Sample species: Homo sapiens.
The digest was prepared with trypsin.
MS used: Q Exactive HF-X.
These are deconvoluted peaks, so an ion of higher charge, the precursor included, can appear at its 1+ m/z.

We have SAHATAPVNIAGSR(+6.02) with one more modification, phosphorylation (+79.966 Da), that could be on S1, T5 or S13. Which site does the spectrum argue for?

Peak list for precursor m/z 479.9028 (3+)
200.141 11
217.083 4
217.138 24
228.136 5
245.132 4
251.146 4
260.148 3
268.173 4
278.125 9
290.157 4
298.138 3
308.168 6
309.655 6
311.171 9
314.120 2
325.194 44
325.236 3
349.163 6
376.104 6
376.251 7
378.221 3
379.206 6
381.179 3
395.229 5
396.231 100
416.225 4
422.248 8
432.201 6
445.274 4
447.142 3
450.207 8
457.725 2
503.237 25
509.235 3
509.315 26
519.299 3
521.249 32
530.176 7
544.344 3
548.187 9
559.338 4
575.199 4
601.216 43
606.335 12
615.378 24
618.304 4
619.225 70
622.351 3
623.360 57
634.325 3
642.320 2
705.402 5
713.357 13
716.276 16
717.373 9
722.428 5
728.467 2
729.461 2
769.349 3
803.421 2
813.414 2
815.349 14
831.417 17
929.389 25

So it is S1: S(+79.97)AHATAPVNIAGSR(+6.02). What is seen for b3 at 376.104 and b4 at 447.142 fits S1 and does not fit T5. For y4 at 396.231, b6 at 619.225 and y6 at 623.360, S1 gives a match and placement on S13 gives none.

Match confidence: secure, 99%
Ions assigned: y4 at 396.231 | b6 at 619.225 | y6 at 623.360 | y3 at 325.194 | b6-H2O at 601.216 | b6-H3PO4 at 521.249 | y5 at 509.315 | b9 at 929.389 | b9-H3PO4 at 831.417 | b7 at 716.276 | b8 at 815.349 | y6-NH3 at 606.335 | internal NI-CO at 200.141 | b8-H3PO4 at 717.373 | b3-H3PO4 at 278.125 | internal PVN at 311.171 | b5 at 548.187 | b5-H3PO4 at 450.207 | b5-H2O at 530.176 | b7-H3PO4^2+ at 309.655 | b3 at 376.104 | b4-H3PO4 at 349.163 | y3-NH3 at 308.168 | y4-NH3 at 379.206 | y7-NH3 at 705.402 | internal NI at 228.136 | y7 at 722.428 | b7-H3PO4 at 618.304 | y2-NH3 at 251.146 | y2 at 268.173 | y4-H2O at 378.221 | b4 at 447.142